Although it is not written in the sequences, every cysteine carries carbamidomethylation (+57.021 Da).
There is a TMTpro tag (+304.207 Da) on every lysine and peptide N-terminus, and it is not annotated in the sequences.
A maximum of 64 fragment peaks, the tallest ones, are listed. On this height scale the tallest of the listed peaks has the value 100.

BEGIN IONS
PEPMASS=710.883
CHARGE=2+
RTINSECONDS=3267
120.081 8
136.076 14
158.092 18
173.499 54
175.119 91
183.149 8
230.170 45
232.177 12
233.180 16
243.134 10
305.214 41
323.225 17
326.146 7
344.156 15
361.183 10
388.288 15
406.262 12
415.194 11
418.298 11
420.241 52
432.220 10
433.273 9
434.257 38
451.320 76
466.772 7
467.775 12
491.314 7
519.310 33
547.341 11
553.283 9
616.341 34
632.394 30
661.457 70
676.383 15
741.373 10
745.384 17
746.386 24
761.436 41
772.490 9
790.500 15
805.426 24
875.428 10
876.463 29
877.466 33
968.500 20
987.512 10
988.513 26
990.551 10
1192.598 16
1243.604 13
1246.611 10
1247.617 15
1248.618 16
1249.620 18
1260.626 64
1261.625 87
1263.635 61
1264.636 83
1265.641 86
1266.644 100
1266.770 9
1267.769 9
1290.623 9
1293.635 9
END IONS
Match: ELEEALAGER
ID confidence: 99%
PTMs: only the fixed ones
Elemental formula: C54[13C]7H102N14[15N]2O22
Theoretical neutral mass: 1419.7530 Da
Share of listed intensity explained: 24%
Backbone bonds with an ion: 8 of 9
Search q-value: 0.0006
Protein: Lamin B2 (Lmnb2, D3ZLC1)
Position in protein: 333-342
Organism: Rattus norvegicus
Neutral mass: 1419.751 Da
Order not shown by the fragments: G8-E9
Marked peaks: y1-NH3 158.092, y1 175.119, cleaved tag 305.214, y3-NH3 344.156, y3 361.183, a1 406.262, y4-NH3 415.194, y4 432.220, b1 434.257, b2 547.341, y6 616.341, b3 676.383, y7 745.384, b4 805.426, b5 876.463, b5 M+1 877.466, y9 987.512

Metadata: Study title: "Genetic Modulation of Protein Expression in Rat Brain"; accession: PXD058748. Organism of origin: Rattus norvegicus. Recorded for this sample: material: whole brain. Enzymatic digestion was performed using trypsin. MS instrument: Orbitrap Fusion | fragmentation: HCD.